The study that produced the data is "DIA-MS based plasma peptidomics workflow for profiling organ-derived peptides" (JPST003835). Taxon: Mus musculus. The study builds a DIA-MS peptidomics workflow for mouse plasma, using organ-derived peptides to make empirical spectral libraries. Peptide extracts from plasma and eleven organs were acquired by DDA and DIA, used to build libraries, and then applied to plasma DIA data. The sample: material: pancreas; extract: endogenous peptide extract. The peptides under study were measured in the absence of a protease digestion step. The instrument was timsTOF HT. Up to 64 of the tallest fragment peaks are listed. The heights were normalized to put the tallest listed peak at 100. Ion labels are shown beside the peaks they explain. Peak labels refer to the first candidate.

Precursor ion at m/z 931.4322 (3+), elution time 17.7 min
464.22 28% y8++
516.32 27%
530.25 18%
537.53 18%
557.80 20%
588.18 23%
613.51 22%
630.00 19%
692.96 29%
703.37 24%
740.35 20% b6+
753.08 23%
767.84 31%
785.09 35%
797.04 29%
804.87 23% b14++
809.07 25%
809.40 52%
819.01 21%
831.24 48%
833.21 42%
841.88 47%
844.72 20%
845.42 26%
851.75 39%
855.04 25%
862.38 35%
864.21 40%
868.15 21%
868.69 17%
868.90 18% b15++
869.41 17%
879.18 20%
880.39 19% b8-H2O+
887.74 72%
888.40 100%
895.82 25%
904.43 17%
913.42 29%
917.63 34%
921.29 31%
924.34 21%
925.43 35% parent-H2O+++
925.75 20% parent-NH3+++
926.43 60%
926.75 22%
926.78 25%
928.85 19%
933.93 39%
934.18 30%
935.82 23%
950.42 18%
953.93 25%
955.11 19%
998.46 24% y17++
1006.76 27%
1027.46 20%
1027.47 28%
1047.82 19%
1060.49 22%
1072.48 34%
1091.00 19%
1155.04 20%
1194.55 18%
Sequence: [Gln->pyro-Glu]-QEEKELGTLHTEETQEGSQKHEEL (low)